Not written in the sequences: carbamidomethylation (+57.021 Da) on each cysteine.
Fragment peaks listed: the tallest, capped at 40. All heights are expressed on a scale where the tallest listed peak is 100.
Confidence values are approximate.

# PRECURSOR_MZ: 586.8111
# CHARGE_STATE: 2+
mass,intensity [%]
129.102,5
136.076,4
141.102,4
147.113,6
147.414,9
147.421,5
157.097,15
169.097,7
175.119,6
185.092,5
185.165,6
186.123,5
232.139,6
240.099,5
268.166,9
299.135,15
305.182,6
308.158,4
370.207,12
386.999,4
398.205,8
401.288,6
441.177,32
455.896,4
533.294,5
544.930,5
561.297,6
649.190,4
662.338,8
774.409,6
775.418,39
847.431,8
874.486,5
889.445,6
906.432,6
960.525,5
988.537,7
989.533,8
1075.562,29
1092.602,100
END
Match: PSNVLELDASK [very strong, 99%]
Modified residues: none | Theoretical neutral mass: 1171.6085 Da | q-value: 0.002 | From protein: Uncharacterized protein LOC113495168 (LOC113495168, A0A7E5VMR9) | Taxon: Trichoplusia ni | Measured neutral mass: 1171.608 Da | Order not fixed by the main ion series: L7-D8, A9-S10
Peaks accounted for:
m/z 129.102: y1-H2O
m/z 147.113: y1
m/z 157.097: a2
m/z 185.092: b2
m/z 299.135: b3
m/z 305.182: y3
m/z 370.207: a4
m/z 398.205: b4
m/z 533.294: y5
m/z 662.338: y6
m/z 775.418: y7
m/z 874.486: y8
m/z 988.537: y9
m/z 989.533: y9 isotope
m/z 1075.562: y10

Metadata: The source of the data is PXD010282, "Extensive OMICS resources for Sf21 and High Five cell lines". Species in the dataset: Spodoptera frugiperda and Trichoplusia ni. Proteolytic enzyme: trypsin. Processing: isotope clusters collapsed and converted to charge 1; other peaks left as measured.